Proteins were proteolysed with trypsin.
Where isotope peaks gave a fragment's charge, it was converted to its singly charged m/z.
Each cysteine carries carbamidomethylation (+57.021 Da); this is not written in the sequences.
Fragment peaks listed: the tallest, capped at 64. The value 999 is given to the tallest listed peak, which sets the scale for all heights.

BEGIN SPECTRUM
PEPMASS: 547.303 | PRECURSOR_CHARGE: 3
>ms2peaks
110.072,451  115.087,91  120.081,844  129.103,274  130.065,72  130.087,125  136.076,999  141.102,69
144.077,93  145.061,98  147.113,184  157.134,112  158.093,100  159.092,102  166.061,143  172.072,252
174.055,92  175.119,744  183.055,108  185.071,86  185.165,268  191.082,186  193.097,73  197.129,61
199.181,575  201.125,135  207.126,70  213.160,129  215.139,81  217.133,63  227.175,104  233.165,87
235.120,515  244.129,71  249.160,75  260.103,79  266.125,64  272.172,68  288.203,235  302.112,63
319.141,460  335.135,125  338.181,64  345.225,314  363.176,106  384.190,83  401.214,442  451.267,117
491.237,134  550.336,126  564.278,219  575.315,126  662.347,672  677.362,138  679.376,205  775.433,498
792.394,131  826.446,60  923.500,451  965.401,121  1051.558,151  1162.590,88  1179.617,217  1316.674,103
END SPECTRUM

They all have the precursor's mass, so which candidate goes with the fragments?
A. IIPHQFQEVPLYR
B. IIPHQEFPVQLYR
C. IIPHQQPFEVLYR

Option: C; peptide: IIPHQQPFEVLYR.

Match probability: 99%
Ion assignments: {"imm H": 110.072, "imm F": 120.081, "imm Y": 136.076, "y(1)-NH3": 158.093, "y(1)": 175.119, "internal VL-CO": 185.165, "a(2)": 199.181, "internal PH-CO": 207.126, "internal VL": 213.160, "b(2)": 227.175, "internal PH": 235.120, "internal HQ": 266.125, "y(2)": 338.181, "internal PHQ": 363.176, "y(3)": 451.267, "internal PHQQ": 491.237, "y(4)": 550.336, "y(5)-NH3": 662.347, "y(5)": 679.376, "y(6)": 826.446, "y(7)": 923.500, "y(8)": 1051.558, "y(9)-NH3": 1162.590, "y(9)": 1179.617, "y(10)": 1316.674}